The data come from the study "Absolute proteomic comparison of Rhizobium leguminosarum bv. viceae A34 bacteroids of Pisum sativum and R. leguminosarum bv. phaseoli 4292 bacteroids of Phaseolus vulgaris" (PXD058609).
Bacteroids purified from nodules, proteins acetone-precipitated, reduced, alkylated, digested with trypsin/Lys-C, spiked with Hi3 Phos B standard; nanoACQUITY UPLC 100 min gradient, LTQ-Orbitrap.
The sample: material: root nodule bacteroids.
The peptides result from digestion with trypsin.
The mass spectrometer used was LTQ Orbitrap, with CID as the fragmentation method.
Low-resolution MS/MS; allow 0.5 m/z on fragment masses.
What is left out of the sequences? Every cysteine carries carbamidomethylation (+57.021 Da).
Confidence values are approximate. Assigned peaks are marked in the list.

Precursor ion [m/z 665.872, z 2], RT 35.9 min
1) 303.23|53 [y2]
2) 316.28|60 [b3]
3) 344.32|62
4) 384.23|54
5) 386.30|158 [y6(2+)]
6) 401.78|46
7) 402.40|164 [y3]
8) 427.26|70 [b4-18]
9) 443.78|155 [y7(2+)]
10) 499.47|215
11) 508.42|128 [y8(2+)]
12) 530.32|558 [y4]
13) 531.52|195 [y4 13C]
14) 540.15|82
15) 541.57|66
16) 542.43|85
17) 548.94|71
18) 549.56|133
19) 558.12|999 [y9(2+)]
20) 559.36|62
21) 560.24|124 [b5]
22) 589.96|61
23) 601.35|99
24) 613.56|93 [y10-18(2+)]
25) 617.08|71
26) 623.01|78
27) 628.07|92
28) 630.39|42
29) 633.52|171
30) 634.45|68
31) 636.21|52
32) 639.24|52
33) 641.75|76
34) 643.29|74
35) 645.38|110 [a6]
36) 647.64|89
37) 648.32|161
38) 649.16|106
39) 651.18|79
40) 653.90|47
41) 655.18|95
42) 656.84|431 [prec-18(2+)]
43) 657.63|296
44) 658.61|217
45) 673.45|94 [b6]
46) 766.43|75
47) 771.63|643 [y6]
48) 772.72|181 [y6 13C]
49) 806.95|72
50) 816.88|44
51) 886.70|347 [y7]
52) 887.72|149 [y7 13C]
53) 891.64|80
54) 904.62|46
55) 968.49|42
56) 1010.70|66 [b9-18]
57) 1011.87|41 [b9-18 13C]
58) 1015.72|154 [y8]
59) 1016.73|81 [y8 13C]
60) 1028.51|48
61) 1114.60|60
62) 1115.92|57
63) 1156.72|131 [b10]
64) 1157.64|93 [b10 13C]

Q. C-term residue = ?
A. Arginine (R).

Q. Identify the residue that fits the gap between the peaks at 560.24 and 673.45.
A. Between the peaks lies a gap of 113.21, matching leucine or isoleucine (L/I), for which the residue mass is 113.08.

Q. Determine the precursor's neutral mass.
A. 1329.729 Da, obtained as 2 × (m/z − 1.00728).

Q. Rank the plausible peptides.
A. SEVEDLKKVQR
Confidence: firm, 99%

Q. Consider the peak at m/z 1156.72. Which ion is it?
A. m/z 1156.72 is labelled b10, which refers to the first 10 residues (SEVEDLKKVQ), charge 1+.

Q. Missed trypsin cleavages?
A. 2 altogether: after K7 and K8.

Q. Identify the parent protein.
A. Uncharacterized protein (GGE66_006771, A0A7W9ZZL8, Rhizobium leguminosarum), residues 154 to 164.